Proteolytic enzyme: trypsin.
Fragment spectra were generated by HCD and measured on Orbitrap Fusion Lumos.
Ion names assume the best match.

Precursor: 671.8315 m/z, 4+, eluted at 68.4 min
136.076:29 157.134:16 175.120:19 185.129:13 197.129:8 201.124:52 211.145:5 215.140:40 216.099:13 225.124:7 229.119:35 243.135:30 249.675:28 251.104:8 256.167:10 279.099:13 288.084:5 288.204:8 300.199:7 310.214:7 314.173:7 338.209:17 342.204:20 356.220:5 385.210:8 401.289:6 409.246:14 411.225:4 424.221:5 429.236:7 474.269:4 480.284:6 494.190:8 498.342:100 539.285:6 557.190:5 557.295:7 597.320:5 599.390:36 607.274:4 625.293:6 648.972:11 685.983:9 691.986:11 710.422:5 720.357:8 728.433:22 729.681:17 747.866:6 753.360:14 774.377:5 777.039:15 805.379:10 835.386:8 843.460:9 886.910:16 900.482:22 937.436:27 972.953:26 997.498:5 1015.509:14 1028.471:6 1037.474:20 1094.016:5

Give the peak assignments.
ion	m/z
y(1) +R	175.12
y(4) +ALD	474.27
y(7) +GQD	774.38
y(8) +Y	937.44
y(10)++ +KK	597.32
y(13)++ +DAD	747.87
y(14)++ +D	805.38
y(15)++ +Y	886.91
y(16)+++ +T	625.29
y(17)++ +A	972.95
y(17)+++	648.97
y(18)++ +E	1037.47
y(18)+++	691.99
y(19)++ +L	1094.02
y(19)+++	729.68
y(20)+++ +A	753.36
y(21)+++ +A	777.04
b(2) +EL	243.14
b(3) +I	356.22
y(18)-H2O++	1028.47
b(2)-H2O	225.12
b(3)-H2O	338.21
b(4)-H2O	409.25
b(5)-H2O	480.28
a(2)	215.14
IA-CO internal	157.13
IA internal	185.13
YD-CO internal	251.10
IAA internal	256.17
YD internal	279.10
ALE internal	314.17
AALE internal	385.21
immonium Y	136.08

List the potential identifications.
ELIAALEATYDDADKKYGQDALDR, probability 99%
Looks chimeric with: DLLSQYDYDGDETPIIR/3 at m/z 671.65, with b(2) 229.12, y(2) 288.20, b(3) 342.20, y(3) 401.29, b(4) 429.24, y(4) 498.34, b(5) 557.30, y(5) 599.39, b(6) 720.36, y(6) 728.43, b(7) 835.39, y(7) 843.46, y(8) 900.48, y(9) 1015.51